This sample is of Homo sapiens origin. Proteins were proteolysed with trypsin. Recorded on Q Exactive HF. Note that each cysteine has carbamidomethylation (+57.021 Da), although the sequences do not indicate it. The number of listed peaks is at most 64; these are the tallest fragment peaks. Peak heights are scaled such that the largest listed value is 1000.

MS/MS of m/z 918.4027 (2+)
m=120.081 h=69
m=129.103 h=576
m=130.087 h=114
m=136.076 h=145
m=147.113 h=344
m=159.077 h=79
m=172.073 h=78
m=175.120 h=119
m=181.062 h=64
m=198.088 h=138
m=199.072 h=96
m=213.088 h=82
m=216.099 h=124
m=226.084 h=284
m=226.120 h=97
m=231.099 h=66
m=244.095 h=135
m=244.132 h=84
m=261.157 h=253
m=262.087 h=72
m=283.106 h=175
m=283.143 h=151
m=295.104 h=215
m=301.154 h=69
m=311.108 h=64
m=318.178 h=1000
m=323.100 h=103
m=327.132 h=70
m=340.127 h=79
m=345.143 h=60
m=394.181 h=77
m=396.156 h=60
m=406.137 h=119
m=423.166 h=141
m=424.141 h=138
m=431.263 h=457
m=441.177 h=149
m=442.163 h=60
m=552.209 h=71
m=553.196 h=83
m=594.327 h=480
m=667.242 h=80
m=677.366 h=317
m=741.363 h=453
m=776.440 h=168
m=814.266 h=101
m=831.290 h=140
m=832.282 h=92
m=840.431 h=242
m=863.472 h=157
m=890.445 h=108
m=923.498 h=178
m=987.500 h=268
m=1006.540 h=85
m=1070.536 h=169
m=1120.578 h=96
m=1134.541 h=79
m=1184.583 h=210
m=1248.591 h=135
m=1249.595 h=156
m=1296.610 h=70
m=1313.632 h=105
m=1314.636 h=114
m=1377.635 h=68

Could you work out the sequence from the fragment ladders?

For the precursor at m/z 918.4027 in charge state 2+, the neutral mass is 1834.791 Da.

y series, C-terminal residue first, counted from water plus a proton (19.018):
y1 147.113: +128.095 = K
y2 261.157: +114.044 = N
y3 318.178: +57.021 = G
y4 431.263: +113.085 = L/I
y5 594.327: +163.064 = Y
y6 741.363: +147.036 = M(+15.99)
y7 840.431: +99.068 = V
y8 987.500: +147.069 = F
y9 1134.541: +147.041 = M(+15.99)
y10 1248.591: +114.050 = N
y11 1377.635: +129.044 = E
MH+ exceeds the last y ion by 458.16, corresponding to a gap, not read here

The steps fix [458.16 Da]ENM(ox)FVM(ox)YLGNK, where a mass stands for residues that they leave open. Any L could be I.

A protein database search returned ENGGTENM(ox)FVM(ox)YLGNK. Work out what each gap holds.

ENGGT accounts for the 458.16 gap (calc. 458.176).
Peptide mass: 1834.787 Da (calculated).

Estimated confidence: 0.99
Matched peaks: immonium F (120.08), y_1-H2O (129.10), y_1-NH3 (130.09), immonium Y (136.08), y_1 (147.11), int(GT) (159.08), int(NG) (172.07), int(TE-H2O) (213.09), a_2 (216.10), b_2-H2O (226.08), int(TE) (231.10), b_2 (244.10), y_2-NH3 (244.13), y_2 (261.16), int(NM(ox)) (262.09), b_3-H2O (283.11), y_3-NH3 (301.15), int(M(ox)Y) (311.11), y_3 (318.18), int(TEN-H2O) (327.13), b_4-H2O (340.13), int(TEN) (345.14), int(M(ox)FV) (394.18), y_4 (431.26), b_5-H2O (441.18), b_5-NH3 (442.16), y_5 (594.33), y_6-CH4SO (677.37), y_6 (741.36), b_8-H2O (831.29), b_8-NH3 (832.28), y_7 (840.43), y_8-CH4SO (923.50), y_8 (987.50), y_9-CH4SO (1070.54), y_9 (1134.54), y_10-CH4SO (1184.58), y_10 (1248.59), y_10 iso1 (1249.60), y_11-CH4SO (1313.63), y_11-CH4SO iso1 (1314.64), y_11 (1377.64)